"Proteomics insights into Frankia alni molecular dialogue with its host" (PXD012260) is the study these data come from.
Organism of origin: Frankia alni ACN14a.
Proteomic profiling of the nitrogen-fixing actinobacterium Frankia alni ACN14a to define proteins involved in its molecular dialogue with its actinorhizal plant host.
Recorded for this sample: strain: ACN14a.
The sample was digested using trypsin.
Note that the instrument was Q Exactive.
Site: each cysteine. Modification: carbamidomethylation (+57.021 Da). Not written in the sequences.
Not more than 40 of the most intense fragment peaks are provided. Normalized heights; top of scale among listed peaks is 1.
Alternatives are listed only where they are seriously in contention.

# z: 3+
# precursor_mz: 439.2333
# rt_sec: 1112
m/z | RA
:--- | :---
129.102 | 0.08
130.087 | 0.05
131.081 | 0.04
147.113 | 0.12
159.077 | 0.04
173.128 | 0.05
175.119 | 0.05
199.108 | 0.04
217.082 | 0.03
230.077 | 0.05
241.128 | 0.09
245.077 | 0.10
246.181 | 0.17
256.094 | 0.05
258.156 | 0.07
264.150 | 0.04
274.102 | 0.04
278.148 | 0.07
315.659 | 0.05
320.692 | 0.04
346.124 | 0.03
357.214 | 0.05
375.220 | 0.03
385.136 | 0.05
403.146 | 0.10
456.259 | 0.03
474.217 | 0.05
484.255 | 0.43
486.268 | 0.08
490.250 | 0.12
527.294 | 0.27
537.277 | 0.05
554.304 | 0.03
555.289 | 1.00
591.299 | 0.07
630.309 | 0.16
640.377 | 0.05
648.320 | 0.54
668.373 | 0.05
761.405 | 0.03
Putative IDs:
* TRPEAIGTDEVK, confident
PTMs: none; Calculated mass: 1314.6779 Da; Bonds covered: 9 of 11; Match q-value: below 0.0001
Assignments:
  147.113 y1+
  246.181 y2+
  375.220 y3+
  490.250 y4+
  591.299 y5+
  648.320 y6+
  761.405 y7+
  258.156 b2+
  484.255 b4+
  555.289 b5+
  278.148 b5++
  668.373 b6+
  129.102 y1-H2O+
  130.087 y1-NH3+
  357.214 y3-H2O+
  630.309 y6-H2O+
  315.659 y6-H2O++
  241.128 b2-NH3+
  537.277 b5-H2O+
  456.259 a4+
  527.294 a5+
  640.377 a6+
  131.081 internal GT-CO
  159.077 internal GT
  217.082 internal TD
  245.077 internal DE
  256.094 internal GTD-H2O
  274.102 internal GTD
  346.124 internal TDE
  403.146 internal GTDE